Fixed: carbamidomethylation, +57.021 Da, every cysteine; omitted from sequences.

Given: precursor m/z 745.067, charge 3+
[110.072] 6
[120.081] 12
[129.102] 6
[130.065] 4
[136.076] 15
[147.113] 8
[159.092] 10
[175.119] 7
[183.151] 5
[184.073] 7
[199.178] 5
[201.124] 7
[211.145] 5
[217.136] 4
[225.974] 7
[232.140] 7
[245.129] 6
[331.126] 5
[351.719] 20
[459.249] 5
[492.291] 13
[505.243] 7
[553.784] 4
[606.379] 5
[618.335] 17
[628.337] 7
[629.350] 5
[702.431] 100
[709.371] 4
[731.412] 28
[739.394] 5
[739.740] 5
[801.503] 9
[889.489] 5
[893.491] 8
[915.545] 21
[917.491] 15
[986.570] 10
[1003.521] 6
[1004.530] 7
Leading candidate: PFIM[Oxidation]LLWSDQANVPLFIGR (confidence 0.99)
Modified residues: oxidation on M4
Calculated mass: 2232.1765 Da
Explained intensity: 73%
Backbone bonds with an ion: 13 of 18
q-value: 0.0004
Residues the ladder does not order: P1-F2, I3-M4, D9-Q10, P14-L15, F16-I17
Ion assignments: 120.081: imm F; 159.092: imm W; 175.119: y1; 183.151: PL-CO internal; 211.145: PL internal; 217.136: a2; 232.140: y2; 245.129: b2; 331.126: SDQ internal; 351.719: y6++; 492.291: y4; 505.243: b4; 618.335: b5; 702.431: y6; 731.412: b6; 739.394: parent-NH3+++; 801.503: y7; 915.545: y8; 917.491: b7; 986.570: y9; 1004.530: b8

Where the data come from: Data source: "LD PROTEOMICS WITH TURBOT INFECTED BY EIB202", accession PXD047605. Organism: Scophthalmus maximus. Recorded for this sample: material: liver lipid droplets; time: 48 hours post-injection; treatment: PBS injection (control). Protease used: trypsin. Mass spectrometer: Q Exactive HF. Fragmentation method: HCD.